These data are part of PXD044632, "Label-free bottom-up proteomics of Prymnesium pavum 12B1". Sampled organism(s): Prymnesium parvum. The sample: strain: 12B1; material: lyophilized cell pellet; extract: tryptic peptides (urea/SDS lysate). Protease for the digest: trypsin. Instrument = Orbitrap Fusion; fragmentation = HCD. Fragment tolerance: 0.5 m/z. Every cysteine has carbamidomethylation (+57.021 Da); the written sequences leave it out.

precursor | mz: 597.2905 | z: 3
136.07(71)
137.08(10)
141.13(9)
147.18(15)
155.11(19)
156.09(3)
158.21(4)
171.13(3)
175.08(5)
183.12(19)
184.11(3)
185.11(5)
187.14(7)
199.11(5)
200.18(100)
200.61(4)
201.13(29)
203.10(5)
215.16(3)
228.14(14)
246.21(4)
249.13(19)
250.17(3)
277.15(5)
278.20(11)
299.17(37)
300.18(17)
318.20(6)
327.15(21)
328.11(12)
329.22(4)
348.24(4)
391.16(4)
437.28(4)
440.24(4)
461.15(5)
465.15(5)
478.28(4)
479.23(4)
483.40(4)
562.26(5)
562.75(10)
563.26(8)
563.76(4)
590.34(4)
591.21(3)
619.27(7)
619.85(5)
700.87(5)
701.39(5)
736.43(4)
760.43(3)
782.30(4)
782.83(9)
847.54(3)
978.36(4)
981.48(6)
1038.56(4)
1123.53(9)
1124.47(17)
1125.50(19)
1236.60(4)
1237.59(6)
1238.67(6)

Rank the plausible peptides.
NIYYISGEDKESLMK, confident

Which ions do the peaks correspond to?
200.18: a2, 136.07: Y immonium, 327.15: y8+++, 147.18: y1, 228.14: b2, 278.20: y2, 562.75: y10++, 1123.53: y10, 736.43: b6-H2O, 1236.60: y11, 590.34: y5-NH3, 478.28: y4